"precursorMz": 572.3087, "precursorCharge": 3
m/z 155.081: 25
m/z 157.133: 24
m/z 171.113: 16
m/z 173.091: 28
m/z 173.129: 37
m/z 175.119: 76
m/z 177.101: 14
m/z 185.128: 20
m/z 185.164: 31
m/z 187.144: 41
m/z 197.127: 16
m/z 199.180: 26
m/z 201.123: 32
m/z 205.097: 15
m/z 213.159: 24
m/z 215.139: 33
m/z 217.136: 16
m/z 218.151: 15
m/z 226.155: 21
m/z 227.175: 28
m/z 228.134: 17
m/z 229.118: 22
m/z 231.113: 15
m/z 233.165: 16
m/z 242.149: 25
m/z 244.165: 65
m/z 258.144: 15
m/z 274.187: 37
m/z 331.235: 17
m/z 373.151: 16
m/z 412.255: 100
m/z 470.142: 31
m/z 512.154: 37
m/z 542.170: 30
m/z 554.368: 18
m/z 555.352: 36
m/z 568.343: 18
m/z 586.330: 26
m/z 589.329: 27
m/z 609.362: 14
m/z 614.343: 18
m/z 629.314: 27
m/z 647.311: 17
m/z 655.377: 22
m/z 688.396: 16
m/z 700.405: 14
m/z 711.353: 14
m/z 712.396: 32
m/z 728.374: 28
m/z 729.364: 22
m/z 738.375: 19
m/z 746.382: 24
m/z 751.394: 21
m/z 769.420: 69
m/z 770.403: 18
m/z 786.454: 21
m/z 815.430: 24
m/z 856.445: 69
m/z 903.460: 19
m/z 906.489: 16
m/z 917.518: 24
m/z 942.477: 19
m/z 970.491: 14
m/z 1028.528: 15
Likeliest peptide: QNFIGSVLSGGGSVPAPK (highly likely)
Monoisotopic mass: 1713.9050 Da
Matched intensity: 29%
Bond coverage: 8 of 17
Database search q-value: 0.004
Residues the ladder does not order: Q1-S6, G12-V14, P15-A16, P17-K18
Annotated peaks: 226.155 y2-H2O; 244.165 y2; 258.144 int. IGS; 373.151 b3-NH3; 412.255 y4; 647.311 b6; 655.377 y7; 712.396 y8; 728.374 b7-H2O; 729.364 b7-NH3; 746.382 b7; 769.420 y9; 856.445 y10

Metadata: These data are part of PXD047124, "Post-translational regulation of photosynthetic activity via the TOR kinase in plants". Source species: Nicotiana benthamiana. Peptides were generated by digestion with trypsin. Spectra were recorded on Q Exactive using HCD fragmentation.